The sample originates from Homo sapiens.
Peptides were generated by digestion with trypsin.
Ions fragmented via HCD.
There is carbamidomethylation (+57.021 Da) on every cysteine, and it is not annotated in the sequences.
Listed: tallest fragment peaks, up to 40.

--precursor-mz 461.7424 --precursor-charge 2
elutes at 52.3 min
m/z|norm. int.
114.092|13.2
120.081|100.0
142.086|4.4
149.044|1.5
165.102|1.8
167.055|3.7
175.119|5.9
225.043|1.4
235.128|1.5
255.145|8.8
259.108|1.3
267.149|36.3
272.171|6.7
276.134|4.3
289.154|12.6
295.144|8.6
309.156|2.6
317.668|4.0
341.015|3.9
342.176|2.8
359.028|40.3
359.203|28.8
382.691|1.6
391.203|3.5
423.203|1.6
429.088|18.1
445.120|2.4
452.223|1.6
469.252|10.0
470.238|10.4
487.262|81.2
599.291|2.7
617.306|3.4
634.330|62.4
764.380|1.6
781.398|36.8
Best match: (ac)-VFFQSPR
Reliability: 99%
Mods: acetylation on the N-terminus
Formula: C44H63N11O11
Theoretical neutral mass: 921.4709 Da
Precursor error: -0.7 ppm
Intensity explained: 85%
Bonds covered: 6 of 6
Protein: Protein phosphatase 1 regulatory subunit 14C (PPP1R14C, Q8TAE6)
Position in protein: 21-27
Taxon: Homo sapiens
Residues whose order the peaks leave open: none
Explained peaks:
a1	114.092
immonium F	120.081
b1	142.086
y1	175.119
y4-H2O++	235.128
y2-NH3	255.145
FF-CO internal	267.149
y2	272.171
FQ internal	276.134
b2	289.154
FF internal	295.144
y5-NH3++	309.156
y5++	317.668
y3-NH3	342.176
y3	359.203
y6-NH3++	382.691
y6++	391.203
FFQ internal	423.203
y4-H2O	469.252
y4-NH3	470.238
y4	487.262
y5-NH3	617.306
y5	634.330
y6	781.398